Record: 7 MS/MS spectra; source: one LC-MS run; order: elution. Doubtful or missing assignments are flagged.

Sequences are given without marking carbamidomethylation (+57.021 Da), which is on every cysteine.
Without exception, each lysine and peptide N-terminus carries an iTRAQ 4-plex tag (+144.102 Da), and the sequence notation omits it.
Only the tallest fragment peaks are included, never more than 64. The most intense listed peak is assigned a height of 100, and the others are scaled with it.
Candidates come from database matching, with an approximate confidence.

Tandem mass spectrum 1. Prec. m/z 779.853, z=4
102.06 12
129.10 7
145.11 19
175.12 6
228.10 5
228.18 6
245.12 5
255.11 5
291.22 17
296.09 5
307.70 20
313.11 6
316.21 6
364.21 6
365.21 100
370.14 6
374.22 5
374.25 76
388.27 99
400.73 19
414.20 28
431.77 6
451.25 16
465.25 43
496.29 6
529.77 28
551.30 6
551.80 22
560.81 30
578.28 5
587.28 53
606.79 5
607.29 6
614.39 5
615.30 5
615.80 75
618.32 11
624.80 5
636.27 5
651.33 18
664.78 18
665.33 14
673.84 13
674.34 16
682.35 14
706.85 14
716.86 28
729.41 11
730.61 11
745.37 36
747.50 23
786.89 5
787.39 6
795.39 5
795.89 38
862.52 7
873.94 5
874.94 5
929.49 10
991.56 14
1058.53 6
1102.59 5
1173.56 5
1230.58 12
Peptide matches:
1) QKS[Phospho]DAEEDGVTGS[Phospho]QDEEDSKPK at M+1 [0.98]
Fragment matches:
- immonium E, 102.06
- tag ion, 145.11
- y1, 291.22
- b3-H3PO4^2, 307.70
- b4-H3PO4^2, 365.21
- y4^2, 374.25
- y2, 388.27
- b5-H3PO4^2, 400.73
- b4^2, 414.20
- y5^2, 431.77
- b6-H3PO4^2, 465.25
- y6^2, 496.29
- b7-H3PO4^2, 529.77
- y7-H2O^2, 551.80
- y7^2, 560.81
- b8-H3PO4^2, 587.28
- b3-H3PO4, 614.39
- b9-H3PO4^2, 615.80
- y8^2, 618.32
- b8^2, 636.27
- b9^2, 664.78
- b10-H3PO4^2, 665.33
- y9-NH3^2, 673.84
- y9-NH3^2+i, 674.34
- y9^2, 682.35
- y10-H3PO4^2, 716.86
- b4-H3PO4, 729.41
- y11-H3PO4^2, 745.37
- y4, 747.50
- y12-H3PO4^2, 795.89
- y5, 862.52
- y14-H3PO4^2, 873.94
- b6-H3PO4, 929.49
- y6, 991.56
- b7-H3PO4, 1058.53
- b8-H3PO4, 1173.56
- b9-H3PO4, 1230.58

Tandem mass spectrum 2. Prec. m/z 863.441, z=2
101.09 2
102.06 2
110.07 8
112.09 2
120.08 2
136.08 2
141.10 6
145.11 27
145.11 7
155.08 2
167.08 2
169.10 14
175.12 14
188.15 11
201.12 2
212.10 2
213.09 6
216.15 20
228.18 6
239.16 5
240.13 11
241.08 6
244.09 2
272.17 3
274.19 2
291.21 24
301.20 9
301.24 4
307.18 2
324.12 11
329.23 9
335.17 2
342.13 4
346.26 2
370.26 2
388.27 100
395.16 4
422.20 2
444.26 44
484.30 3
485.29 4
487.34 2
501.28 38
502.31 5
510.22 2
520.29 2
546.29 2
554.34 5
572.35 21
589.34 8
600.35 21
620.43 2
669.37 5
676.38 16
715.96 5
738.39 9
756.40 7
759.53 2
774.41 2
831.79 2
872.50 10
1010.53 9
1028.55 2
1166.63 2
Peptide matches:
1) ALN[Deamidated]GVS[Phospho]SPVSSNPK [0.90]
Fragment matches:
- tag ion, 145.11
- a1, 188.15
- internal-NP, 212.10
- b1, 216.15
- y1-NH3, 274.19
- y1, 291.21
- a2, 301.24
- b2, 329.23
- y2-H2O, 370.26
- y2, 388.27
- b3, 444.26
- y3-H2O, 484.30
- y3-NH3, 485.29
- b4, 501.28
- y3, 502.31
- a5, 572.35
- y4, 589.34
- b5, 600.35
- b6-H3PO4, 669.37
- y5, 676.38
- b7-H3PO4, 756.40
- y7, 872.50
- y9-H3PO4, 1028.55

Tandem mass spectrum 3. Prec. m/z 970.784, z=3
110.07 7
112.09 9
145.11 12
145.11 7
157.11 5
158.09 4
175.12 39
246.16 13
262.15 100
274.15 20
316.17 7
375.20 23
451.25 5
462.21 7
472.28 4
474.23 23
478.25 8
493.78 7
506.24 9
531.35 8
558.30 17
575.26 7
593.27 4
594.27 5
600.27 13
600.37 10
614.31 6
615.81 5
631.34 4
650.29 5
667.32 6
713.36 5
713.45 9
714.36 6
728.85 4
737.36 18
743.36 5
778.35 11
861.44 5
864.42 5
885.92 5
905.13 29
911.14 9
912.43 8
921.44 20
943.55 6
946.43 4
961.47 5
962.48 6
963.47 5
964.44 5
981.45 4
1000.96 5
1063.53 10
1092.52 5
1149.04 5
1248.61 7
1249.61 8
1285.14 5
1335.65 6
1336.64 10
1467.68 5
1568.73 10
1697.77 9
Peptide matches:
1) KNS[Phospho]ITEIS[Phospho]DNEDELLEYHRR at M+1 [0.95]
Fragment matches:
- immonium H, 110.07
- immonium R-NH3, 112.09
- tag ion, 145.11
- y1-H2O, 157.11
- y1-NH3, 158.09
- y1, 175.12
- y4^2, 316.17
- y3-NH3, 451.25
- b6-H3PO4^2, 472.28
- y7^2, 493.78
- b2, 531.35
- y8^2, 558.30
- b3-H3PO4, 600.37
- y4-NH3, 614.31
- y9^2, 615.81
- y4, 631.34
- b4-H3PO4, 713.45
- y11-NH3^2, 728.85
- y11^2, 737.36
- y5-NH3, 743.36
- y14-H3PO4^2, 885.92
- b6-H3PO4, 943.55
- p-H2O^3, 964.44
- y16-H3PO4^2, 1000.96

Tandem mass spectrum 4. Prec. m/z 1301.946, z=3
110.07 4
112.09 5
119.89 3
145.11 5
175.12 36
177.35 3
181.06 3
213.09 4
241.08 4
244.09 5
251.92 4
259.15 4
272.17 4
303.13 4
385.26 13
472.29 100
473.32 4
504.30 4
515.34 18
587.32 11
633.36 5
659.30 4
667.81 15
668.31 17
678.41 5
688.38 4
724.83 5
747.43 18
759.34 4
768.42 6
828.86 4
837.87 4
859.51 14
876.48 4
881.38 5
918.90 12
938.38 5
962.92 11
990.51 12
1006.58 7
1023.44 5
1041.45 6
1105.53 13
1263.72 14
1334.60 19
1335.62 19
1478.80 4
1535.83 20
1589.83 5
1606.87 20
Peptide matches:
1) LTRYS[Phospho]QDDNDGGSSSSGASSVAGSQGTVFKDSPLR at M+2 [0.98]
Fragment matches:
- immonium R-NH3, 112.09
- tag ion, 145.11
- y1, 175.12
- internal-QD, 244.09
- internal-SSGA, 303.13
- y3, 385.26
- y4, 472.29
- b3, 515.34
- y5, 587.32
- b10-H3PO4^2, 667.81
- b10-H3PO4^2+i, 668.31
- b4, 678.41
- b12-H3PO4^2, 724.83
- b5-H3PO4, 747.43
- y13^2, 768.42
- y6, 859.51
- b18-H3PO4^2, 962.92
- b7-H3PO4, 990.51
- y7, 1006.58
- b8-H3PO4, 1105.53
- y10, 1263.72
- b10-H3PO4, 1334.60
- b10-H3PO4+i, 1335.62
- y12, 1478.80
- y13, 1535.83
- y14-NH3, 1589.83
- y14, 1606.87

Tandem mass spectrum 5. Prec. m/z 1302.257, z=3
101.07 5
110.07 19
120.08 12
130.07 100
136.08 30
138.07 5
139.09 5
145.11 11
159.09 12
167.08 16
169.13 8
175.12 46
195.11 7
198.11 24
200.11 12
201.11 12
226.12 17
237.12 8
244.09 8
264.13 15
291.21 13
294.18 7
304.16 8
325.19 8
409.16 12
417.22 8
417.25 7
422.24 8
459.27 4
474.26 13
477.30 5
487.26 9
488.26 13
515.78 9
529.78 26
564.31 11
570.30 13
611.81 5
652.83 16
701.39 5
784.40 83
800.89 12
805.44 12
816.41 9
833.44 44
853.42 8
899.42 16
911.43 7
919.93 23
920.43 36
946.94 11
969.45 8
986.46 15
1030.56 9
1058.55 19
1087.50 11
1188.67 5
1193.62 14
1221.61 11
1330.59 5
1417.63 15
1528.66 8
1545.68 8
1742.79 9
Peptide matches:
1) RPYTGNPQYTY[Phospho]NNWSPPVQSNETSN[Deamidated]GYFLER [0.90]
Fragment matches:
- immonium Q, 101.07
- immonium F, 120.08
- immonium Y, 136.08
- tag ion, 145.11
- immonium W, 159.09
- y1, 175.12
- internal-PP, 195.11
- internal-PQ, 226.12
- internal-NE, 244.09
- internal-PPV, 294.18
- y2, 304.16
- internal-PVQ, 325.19
- b6^2, 417.22
- y3, 417.25
- internal-PPVQ, 422.24
- b8^2, 529.78
- y4, 564.31
- b10-H2O^2, 652.83
- b5-H2O, 701.39
- y6, 784.40
- a6, 805.44
- b6-NH3, 816.41
- b6, 833.44
- y7, 899.42
- y16-NH3^2, 911.43
- y16^2, 919.93
- y16^2+i, 920.43
- y8, 986.46
- a8, 1030.56
- b8, 1058.55
- y9, 1087.50
- a9, 1193.62
- b9, 1221.61
- y11, 1330.59
- y12, 1417.63
- y13-NH3, 1528.66
- y13, 1545.68

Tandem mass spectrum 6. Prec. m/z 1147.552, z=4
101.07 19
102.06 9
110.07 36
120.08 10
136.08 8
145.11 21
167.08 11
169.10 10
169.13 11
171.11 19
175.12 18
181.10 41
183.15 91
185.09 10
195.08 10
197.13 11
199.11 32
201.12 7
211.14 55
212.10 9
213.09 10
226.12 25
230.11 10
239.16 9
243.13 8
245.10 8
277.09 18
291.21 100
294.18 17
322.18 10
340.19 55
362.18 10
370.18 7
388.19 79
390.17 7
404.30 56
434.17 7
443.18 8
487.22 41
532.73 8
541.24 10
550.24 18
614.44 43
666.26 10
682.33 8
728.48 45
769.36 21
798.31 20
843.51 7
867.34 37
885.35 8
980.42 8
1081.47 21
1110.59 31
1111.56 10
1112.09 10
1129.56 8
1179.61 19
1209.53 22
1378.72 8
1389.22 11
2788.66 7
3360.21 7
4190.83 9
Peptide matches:
1) SSS[Phospho]PTNSLTQPIEM[Oxidation]PTLSSS[Phospho]PTEERPTVGPGQQDNPLLK at M+2 [0.30]
2) SS[Phospho]SPTNSLTQPIEM[Oxidation]PTLSSS[Phospho]PTEERPTVGPGQQDNPLLK at M+2 [0.10]
3) SSS[Phospho]PTNSLTQPIEM[Oxidation]PTLS[Phospho]SSPTEERPTVGPGQQDNPLLK at M+2 [0.10]
4) SSS[Phospho]PTNSLTQPIEM[Oxidation]PTLSS[Phospho]SPTEERPTVGPGQQDNPLLK at M+2 [0.05]
Too few site-determining ions to place the modification firmly.
Fragment matches (first sequence):
- immonium Q, 101.07
- immonium E, 102.06
- tag ion, 145.11
- internal-GPG, 212.10
- y1, 291.21
- internal-PIE-H2O, 322.18
- internal-PIE, 340.19
- b3-H3PO4, 388.19
- internal-IEM[Oxidation], 390.17
- y2, 404.30
- internal-PIEM[Oxidation], 487.22
- y4, 614.44
- b5-H2O, 666.26
- y5, 728.48
- b6, 798.31
- y6, 843.51
- b7-H2O, 867.34
- b7, 885.35
- b8-H2O, 980.42
- b9-H2O, 1081.47
- y19^2, 1110.59
- b10-H3PO4, 1129.56
- b10-H2O, 1209.53

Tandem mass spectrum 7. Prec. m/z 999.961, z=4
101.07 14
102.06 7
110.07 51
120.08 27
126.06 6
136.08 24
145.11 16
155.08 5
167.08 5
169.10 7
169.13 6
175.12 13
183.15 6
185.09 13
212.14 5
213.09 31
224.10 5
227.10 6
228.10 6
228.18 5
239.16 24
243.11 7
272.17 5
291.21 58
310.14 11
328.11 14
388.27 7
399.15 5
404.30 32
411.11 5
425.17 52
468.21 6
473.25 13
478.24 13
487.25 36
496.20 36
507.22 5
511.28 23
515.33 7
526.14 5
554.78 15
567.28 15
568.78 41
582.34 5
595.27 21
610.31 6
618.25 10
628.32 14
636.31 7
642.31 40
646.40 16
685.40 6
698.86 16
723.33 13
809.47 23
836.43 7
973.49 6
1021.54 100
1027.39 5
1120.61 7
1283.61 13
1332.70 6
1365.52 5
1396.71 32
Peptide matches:
1) GTSVM[Oxidation]VTHYFLPPDDAVQS[Phospho]DDDSGTVPDYNQLK at M+1 [0.40]
2) GTSVM[Oxidation]VTHYFLPPDDAVQSDDDS[Phospho]GTVPDYNQLK at M+1 [0.35]
3) GTSVM[Oxidation]VTHYFLPPDDAVQSDDDSGT[Phospho]VPDYNQLK at M+1 [0.15]
Too few site-determining ions to place the modification firmly.
Fragment matches (first sequence):
- immonium Q, 101.07
- immonium H, 110.07
- immonium F, 120.08
- immonium Y, 136.08
- tag ion, 145.11
- internal-PD-CO, 185.09
- internal-PD, 213.09
- internal-NQ, 243.11
- y1, 291.21
- internal-PPD, 310.14
- internal-PDD, 328.11
- internal-PDDA, 399.15
- y2, 404.30
- internal-PPDD, 425.17
- b8-H2O^2, 478.24
- b8^2, 487.25
- internal-PPDDA, 496.20
- y7^2, 511.28
- y3-NH3, 515.33
- b9^2, 568.78
- internal-PPDDAV, 595.27
- internal-PDYNQ, 618.25
- b5, 636.31
- b10^2, 642.31
- y4, 646.40
- b11^2, 698.86
- y5, 809.47
- b7, 836.43
- b8, 973.49
- y7, 1021.54
- y8, 1120.61
- b10, 1283.61
- b11-CH4SO, 1332.70
- b11, 1396.71

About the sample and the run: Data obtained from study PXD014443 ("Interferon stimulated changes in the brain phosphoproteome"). The biological source of the sample is Mus musculus. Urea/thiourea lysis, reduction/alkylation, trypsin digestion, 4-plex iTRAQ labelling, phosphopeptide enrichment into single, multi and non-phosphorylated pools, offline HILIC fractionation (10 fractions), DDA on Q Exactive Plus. The sample: material: primary astrocytes; extract: singly phosphorylated peptides; fraction: 2. Proteins were subjected to digestion with trypsin.